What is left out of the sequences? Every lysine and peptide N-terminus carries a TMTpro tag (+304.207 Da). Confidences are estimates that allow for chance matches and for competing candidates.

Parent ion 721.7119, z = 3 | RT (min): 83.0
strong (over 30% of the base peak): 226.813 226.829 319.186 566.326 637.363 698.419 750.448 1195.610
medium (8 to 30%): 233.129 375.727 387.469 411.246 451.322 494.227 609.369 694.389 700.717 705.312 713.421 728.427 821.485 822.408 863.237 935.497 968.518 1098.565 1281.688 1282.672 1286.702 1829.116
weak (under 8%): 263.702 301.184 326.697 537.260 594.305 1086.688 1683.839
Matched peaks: 566.326 (b2); 594.305 (y5); 609.369 (a3); 637.363 (b3); 750.448 (b4); 821.485 (b5); 822.408 (y7); 935.497 (y8); 968.518 (b6); 1098.565 (y9); 1195.610 (y10)
ID: NFALAM[Oxidation]PYLVEQGFSR - firm
Elemental formula: C93[13C]7H152N22[15N]2O27S; Monoisotopic mass: 2162.1155 Da; Cleavages seen: 9 of 15; Order not fixed by the main ion series: N1-F2, V10-E11, Q12-R16

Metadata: The proteins underwent trypsin digestion. Measurements were performed with Orbitrap Fusion Lumos as the instrument.